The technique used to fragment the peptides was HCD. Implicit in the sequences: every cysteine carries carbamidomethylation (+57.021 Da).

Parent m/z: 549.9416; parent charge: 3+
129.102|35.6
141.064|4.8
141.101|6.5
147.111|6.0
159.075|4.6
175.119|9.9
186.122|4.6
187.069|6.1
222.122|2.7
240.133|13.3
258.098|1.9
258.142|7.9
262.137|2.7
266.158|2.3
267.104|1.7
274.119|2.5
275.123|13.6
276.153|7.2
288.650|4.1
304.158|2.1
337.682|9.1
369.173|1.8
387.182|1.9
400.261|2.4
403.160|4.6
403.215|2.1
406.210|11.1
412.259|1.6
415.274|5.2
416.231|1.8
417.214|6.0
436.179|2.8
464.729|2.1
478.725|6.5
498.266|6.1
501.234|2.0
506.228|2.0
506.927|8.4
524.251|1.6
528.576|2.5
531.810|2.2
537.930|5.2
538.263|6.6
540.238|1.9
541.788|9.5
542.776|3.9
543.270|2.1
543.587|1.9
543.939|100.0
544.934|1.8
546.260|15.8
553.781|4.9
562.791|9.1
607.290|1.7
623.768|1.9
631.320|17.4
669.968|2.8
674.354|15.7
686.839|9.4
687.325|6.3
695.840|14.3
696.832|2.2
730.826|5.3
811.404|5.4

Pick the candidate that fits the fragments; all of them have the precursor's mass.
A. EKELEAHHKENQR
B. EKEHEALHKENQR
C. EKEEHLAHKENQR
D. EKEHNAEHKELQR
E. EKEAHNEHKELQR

EKEHEALHKENQR, choice B.

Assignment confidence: 0.99
Annotated peaks: 175.119 [y1], 417.214 [y3], 546.260 [y4], 674.354 [y5], 337.682 [y5²⁺], 811.404 [y6], 406.210 [y6²⁺], 498.266 [y8²⁺], 562.791 [y9²⁺], 631.320 [y10²⁺], 695.840 [y11²⁺], 506.927 [y12³⁺], 258.142 [b2], 387.182 [b3], 524.251 [b4], 553.781 [y9-H2O²⁺], 686.839 [y11-H2O²⁺], 687.325 [y11-NH3²⁺], 240.133 [b2-H2O], 369.173 [b3-H2O], 506.228 [b4-H2O], 478.725 [b8-H2O²⁺], 542.776 [b9-H2O²⁺], 543.270 [b9-NH3²⁺], 607.290 [b10-H2O²⁺], 543.939 [prec-H2O³⁺], 266.158 [HK internal]